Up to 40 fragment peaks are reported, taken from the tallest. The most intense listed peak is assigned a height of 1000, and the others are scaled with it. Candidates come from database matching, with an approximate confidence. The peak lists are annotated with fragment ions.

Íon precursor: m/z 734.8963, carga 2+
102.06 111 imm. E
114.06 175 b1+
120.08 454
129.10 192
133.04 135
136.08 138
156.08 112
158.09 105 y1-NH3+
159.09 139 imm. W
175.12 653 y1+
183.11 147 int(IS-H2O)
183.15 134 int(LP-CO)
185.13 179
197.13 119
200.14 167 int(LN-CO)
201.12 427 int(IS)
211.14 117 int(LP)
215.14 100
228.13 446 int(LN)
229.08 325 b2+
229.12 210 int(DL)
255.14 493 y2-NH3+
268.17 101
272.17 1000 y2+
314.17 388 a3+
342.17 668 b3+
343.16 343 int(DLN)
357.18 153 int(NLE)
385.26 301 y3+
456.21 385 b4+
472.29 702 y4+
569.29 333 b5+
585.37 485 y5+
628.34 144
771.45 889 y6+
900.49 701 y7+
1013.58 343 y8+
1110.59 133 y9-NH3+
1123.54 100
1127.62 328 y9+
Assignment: [Acetyl]-ADLNLEWISLPR (0.99)
Chemical formula: C67H105N17O20
Theoretical neutral mass: 1467.7722 Da
Mass error: +4.0 ppm
Matched intensity: 86%
Bond coverage: 11 of 11
Protein match: Pleckstrin homology domain-containing family A member 5 (PLEKHA5, Q9HAU0)
Measured neutral mass: 1467.778 Da
Stretches of unproven order: none

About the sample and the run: The sample originates from Homo sapiens. Recorded for this sample: material: breast tumour tissue (FFPE) spiked with super-SILAC mix. Precursors were fragmented using HCD.